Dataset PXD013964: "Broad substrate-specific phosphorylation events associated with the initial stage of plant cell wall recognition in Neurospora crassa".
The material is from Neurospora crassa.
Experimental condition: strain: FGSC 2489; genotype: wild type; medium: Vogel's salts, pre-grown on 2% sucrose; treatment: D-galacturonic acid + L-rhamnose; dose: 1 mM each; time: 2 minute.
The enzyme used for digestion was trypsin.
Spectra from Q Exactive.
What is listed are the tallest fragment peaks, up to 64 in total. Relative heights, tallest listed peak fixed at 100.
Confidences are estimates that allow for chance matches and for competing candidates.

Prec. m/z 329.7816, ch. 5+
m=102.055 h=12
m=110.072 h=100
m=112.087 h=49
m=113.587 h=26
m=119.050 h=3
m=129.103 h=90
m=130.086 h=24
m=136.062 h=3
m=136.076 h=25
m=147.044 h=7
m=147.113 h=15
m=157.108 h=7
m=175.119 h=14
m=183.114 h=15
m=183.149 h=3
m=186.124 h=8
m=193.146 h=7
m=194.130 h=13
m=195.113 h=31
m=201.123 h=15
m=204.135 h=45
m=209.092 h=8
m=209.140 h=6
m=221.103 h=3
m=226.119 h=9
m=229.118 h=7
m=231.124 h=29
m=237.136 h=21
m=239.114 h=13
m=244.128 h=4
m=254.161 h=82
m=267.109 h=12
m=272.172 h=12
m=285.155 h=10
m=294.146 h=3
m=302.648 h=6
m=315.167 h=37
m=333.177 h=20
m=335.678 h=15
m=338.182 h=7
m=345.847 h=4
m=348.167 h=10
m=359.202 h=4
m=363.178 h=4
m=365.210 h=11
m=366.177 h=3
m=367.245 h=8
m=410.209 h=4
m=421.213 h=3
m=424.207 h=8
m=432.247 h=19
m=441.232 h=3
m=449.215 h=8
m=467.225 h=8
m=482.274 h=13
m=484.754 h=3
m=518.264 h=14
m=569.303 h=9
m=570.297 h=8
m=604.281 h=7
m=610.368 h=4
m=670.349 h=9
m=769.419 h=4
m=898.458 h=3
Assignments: y1 at 147.11 | y2 at 204.14 | y3 at 333.18 | y4 at 432.25 | y5 at 569.30 | y5²⁺ at 285.16 | y6 at 670.35 | y6²⁺ at 335.68 | y7 at 769.42 | y8 at 898.46 | y9²⁺ at 518.26 | y9³⁺ at 345.85 | b2 at 254.16 | b3 at 367.25 | b4 at 482.27 | b5 at 610.37 | y1-H2O at 129.10 | y1-NH3 at 130.09 | y2-H2O at 186.12 | y3-H2O at 315.17 | b2-NH3 at 237.14 | b3-H2O²⁺ at 175.12 | b6-H2O²⁺ at 365.21 | internal VT-H2O at 183.11 | internal VT at 201.12 | internal TH-H2O at 221.10 | internal LD at 229.12 | internal TH at 239.11 | internal DK at 244.13 | internal HE at 267.11 | internal VTH at 338.18 | internal HEV-H2O at 348.17 | internal HEV at 366.18 | internal HEVT at 467.23 | imm. E at 102.06 | imm. H at 110.07 | imm. R-NH3 at 112.09
Proposed peptides:
1) RPLDKHEVTHVEGK: 99%
PTMs: none; Calculated mass: 1643.8744 Da; Error: -1.7 ppm; Matched intensity: 75%; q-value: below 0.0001; Protein match: Isoleucine--tRNA ligase, cytoplasmic (NCU03575, Q1K4T0); Residues: 1037-1050; Order not shown by the fragments: R1-P2